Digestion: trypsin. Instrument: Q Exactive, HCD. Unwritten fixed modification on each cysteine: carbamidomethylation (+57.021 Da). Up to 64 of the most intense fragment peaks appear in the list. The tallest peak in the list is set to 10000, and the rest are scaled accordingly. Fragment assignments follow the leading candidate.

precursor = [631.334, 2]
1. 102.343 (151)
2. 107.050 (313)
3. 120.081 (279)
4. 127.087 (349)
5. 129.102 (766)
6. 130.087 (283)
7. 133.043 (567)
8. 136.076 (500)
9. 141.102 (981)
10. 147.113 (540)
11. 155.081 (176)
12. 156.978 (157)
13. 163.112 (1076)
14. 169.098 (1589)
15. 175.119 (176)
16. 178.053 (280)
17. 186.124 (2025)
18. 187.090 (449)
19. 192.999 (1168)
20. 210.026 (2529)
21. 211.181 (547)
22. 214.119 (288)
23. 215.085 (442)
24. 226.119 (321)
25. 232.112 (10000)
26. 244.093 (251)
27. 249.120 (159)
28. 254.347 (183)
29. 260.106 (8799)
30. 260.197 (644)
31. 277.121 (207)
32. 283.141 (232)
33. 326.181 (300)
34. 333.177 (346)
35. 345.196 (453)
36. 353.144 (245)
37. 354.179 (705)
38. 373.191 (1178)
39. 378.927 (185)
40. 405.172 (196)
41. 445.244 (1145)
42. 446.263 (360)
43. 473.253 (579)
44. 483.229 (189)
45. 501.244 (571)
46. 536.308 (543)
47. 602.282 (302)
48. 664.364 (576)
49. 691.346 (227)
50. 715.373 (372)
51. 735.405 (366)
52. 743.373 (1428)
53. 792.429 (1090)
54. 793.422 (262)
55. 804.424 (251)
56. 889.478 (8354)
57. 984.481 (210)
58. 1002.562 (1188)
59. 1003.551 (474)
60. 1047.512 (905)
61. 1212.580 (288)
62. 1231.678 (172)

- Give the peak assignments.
  232.112 = a2 | 260.106 = b2 | 889.478 = y9 | 1002.562 = y10 | 373.191 = b3 | 445.244 = y9++ | 792.429 = y8 | 129.102 = y1-H2O | 354.179 = internal PGAGA | 260.197 = y2 | 664.364 = y6 | 501.244 = internal PGAGAF | 133.043 = a1 | 536.308 = y4 | 147.113 = y1 | 345.196 = a3 | 735.405 = y7 | 127.087 = internal PG-CO | 226.119 = internal PGA | 130.087 = y1-NH3 | 120.081 = immonium F | 283.141 = internal PGAG | 277.121 = internal FE | 155.081 = internal PG

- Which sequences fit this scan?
  1) CVIPGAGAFEIK (confidence 0.99)

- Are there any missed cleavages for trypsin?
  It has none.